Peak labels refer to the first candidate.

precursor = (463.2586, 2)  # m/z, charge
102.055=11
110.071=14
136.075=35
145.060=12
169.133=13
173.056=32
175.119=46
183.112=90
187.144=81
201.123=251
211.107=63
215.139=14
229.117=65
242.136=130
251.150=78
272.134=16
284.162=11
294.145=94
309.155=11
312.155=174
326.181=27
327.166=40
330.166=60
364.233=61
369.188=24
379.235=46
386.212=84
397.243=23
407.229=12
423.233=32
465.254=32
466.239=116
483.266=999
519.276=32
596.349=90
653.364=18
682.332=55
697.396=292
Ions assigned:
175.119 → y1 +R
386.212 → y3 +PN
483.266 → y4 +P
242.136 → y4^2+
596.349 → y5 +I
697.396 → y6 +T
229.117 → b2 +EV
330.166 → b3 +T
272.134 → y2-NH3
369.188 → y3-NH3
465.254 → y4-H2O
466.239 → y4-NH3
211.107 → b2-H2O
312.155 → b3-H2O
102.055 → a1
201.123 → a2
187.144 → internal TI-CO
215.139 → internal TI
309.155 → internal PPN
Proposed peptide: EVTIPPNR - confident
PTMs: none | Elemental formula: C40H68N12O13 | Theoretical neutral mass: 924.5029 Da | Precursor error: -0.3 ppm | Backbone bonds with an ion: 5 of 7 | Observed mass: 924.503 Da

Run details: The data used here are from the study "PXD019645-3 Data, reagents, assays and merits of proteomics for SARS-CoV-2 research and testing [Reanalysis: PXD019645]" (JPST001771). Recorded for this sample: material: cells. The proteins were cleaved with trypsin. Which instrument? Orbitrap Fusion Lumos.